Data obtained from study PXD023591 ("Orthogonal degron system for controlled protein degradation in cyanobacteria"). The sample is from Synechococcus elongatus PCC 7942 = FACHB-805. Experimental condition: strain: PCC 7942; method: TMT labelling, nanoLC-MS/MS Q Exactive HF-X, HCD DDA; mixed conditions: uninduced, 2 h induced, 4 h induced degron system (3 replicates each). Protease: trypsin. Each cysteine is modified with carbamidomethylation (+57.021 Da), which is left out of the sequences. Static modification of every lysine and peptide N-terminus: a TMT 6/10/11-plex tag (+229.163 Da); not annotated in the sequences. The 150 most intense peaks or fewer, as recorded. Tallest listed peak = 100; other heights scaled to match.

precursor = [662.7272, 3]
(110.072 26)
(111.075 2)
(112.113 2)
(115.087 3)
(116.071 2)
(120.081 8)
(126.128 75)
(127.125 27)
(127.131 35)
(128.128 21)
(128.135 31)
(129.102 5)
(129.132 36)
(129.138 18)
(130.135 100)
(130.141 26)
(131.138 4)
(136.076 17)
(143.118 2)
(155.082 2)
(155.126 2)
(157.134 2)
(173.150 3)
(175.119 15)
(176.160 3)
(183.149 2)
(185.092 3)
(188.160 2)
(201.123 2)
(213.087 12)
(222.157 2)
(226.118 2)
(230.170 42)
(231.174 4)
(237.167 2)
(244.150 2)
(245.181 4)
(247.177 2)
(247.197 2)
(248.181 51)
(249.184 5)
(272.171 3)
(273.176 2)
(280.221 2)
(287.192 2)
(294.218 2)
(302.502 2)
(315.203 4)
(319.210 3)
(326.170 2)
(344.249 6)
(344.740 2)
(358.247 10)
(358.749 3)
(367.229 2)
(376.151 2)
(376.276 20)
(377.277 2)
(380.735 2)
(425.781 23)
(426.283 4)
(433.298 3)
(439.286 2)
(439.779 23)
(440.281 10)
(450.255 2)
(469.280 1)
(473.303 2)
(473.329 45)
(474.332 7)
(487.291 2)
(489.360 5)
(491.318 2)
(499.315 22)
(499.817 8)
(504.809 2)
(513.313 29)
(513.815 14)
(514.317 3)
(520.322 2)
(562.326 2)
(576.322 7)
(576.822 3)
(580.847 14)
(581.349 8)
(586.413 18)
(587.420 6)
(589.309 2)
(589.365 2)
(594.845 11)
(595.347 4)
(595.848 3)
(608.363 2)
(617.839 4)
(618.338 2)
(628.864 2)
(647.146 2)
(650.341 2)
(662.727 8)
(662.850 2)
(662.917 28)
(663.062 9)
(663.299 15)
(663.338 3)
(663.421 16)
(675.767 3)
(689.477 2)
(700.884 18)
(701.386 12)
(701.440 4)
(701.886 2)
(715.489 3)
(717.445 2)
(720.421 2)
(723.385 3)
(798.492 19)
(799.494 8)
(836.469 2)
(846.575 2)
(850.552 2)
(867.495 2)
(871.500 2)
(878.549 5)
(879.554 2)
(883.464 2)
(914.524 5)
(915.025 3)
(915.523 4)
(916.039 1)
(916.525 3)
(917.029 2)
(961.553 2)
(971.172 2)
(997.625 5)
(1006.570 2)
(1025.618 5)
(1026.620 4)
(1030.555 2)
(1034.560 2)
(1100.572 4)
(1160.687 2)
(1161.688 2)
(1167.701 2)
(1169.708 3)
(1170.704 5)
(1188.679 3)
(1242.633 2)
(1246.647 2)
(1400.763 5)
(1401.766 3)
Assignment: KQYFYPDLPK (prob. 99%)
Mods: only the fixed ones
Molecular formula: C88[13C]12H151N16[15N]3O22
Matched intensity: 65%
Cleavages seen: 9 of 9
Observed mass: 1985.160 Da
Interpreted peaks: 120.081 = immonium F | 126.128 = tag reporter | 127.125 = tag reporter | 127.131 = tag reporter | 128.128 = tag reporter | 128.135 = tag reporter | 129.132 = tag reporter | 129.138 = tag reporter | 130.135 = tag reporter | 130.141 = tag reporter | 131.138 = tag reporter | 136.076 = immonium Y | 185.092 = int(PD-CO) | 213.087 = int(PD) | 230.170 = intact tag | 231.174 = intact tag M+1 | 237.167 = y2^2+ | 294.218 = b1^2+ | 326.170 = int(PDL) | 358.247 = b2^2+ | 358.749 = b2^2+ M+1 | 376.151 = int(YPD) | 376.276 = y1 | 377.277 = y1 M+1 | 439.779 = b3^2+ | 440.281 = b3^2+ M+1 | 473.329 = y2 | 474.332 = y2 M+1 | 513.313 = b4^2+ | 513.815 = b4^2+ M+1 | 514.317 = b4^2+ M+2 | 586.413 = y3 | 587.420 = y3 M+1 | 594.845 = b5^2+ | 595.347 = b5^2+ M+1 | 595.848 = b5^2+ M+2 | 662.727 = prec^3+ | 663.062 = prec^3+ M+1 | 700.884 = b7^2+ | 701.386 = b7^2+ M+1 | 701.440 = y4 | 701.886 = b7^2+ M+2 | 715.489 = b2 | 798.492 = y5 | 799.494 = y5 M+1 | 850.552 = a3 | 878.549 = b3 | 879.554 = b3 M+1 | 961.553 = y6 | 997.625 = a4 | 1025.618 = b4 | 1026.620 = b4 M+1 | 1160.687 = a5 | 1161.688 = a5 M+1 | 1188.679 = b5 | 1400.763 = b7 | 1401.766 = b7 M+1